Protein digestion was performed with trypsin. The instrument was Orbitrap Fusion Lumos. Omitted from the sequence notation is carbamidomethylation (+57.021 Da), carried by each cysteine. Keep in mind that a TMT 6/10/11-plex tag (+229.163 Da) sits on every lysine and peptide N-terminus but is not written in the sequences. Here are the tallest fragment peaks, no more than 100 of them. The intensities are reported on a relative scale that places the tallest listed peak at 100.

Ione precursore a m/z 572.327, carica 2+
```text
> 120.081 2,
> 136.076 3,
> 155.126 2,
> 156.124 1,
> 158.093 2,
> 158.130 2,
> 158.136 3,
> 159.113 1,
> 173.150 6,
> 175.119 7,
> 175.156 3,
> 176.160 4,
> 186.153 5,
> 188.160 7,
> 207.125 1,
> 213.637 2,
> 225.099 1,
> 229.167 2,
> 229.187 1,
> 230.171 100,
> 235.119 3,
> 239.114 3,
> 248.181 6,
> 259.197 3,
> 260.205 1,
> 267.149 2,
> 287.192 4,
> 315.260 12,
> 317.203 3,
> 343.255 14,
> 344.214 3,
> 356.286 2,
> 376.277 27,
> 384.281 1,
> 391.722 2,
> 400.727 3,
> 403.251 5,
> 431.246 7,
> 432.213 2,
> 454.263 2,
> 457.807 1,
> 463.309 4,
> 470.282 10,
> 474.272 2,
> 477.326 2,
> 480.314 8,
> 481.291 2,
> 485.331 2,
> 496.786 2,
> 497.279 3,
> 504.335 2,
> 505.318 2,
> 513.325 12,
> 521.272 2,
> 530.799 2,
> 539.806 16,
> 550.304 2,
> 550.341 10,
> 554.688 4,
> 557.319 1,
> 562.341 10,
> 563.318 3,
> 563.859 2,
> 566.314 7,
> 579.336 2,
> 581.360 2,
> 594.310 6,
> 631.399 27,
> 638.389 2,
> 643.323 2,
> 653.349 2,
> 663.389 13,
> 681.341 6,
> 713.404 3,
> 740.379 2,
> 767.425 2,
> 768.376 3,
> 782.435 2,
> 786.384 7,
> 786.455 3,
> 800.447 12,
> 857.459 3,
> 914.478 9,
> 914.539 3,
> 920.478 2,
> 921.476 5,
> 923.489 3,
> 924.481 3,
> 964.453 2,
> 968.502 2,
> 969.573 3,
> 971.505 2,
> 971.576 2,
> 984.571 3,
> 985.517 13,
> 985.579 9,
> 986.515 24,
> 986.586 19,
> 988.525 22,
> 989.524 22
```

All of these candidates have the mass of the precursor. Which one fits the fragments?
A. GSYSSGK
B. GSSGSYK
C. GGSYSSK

Selected: C, GGSYSSK.

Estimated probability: 0.99
Explained peaks: [(136.076, "immonium Y"), (230.171, "cleaved tag"), (259.197, "a1"), (287.192, "b1"), (344.214, "b2"), (376.277, "y1"), (403.251, "a3"), (431.246, "b3"), (463.309, "y2"), (550.341, "y3"), (563.318, "prec-H2O(2+)"), (566.314, "a4"), (594.310, "b4"), (653.349, "a5"), (681.341, "b5"), (713.404, "y4"), (740.379, "a6"), (768.376, "b6"), (857.459, "y6")]